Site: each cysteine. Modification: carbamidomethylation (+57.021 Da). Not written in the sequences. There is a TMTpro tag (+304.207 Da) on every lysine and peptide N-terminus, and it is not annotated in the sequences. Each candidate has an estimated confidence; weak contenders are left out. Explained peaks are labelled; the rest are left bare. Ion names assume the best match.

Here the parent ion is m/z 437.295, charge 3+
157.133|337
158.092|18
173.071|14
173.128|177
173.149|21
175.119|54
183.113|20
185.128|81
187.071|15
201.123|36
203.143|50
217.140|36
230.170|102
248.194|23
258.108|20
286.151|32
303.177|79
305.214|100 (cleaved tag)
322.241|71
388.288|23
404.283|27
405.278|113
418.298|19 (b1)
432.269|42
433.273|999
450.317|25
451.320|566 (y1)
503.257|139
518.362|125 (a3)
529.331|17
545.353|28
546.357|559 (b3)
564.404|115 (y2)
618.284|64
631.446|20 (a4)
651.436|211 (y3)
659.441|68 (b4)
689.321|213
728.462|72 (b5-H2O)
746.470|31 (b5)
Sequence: LAGLSLK (almost certain)
Formula: C48[13C]14H110N10[15N]4O15 | Theoretical neutral mass: 1308.8626 Da | Matched intensity: 40% | Cleavages seen: 5 of 6 | Precursor neutral mass: 1308.863 Da | Residues whose order the peaks leave open: A2-G3

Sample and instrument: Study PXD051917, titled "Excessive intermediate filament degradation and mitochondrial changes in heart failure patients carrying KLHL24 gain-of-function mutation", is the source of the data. The sample derives from Homo sapiens. Enzyme: trypsin. Fragment spectra were generated by HCD and measured on Orbitrap Exploris 480.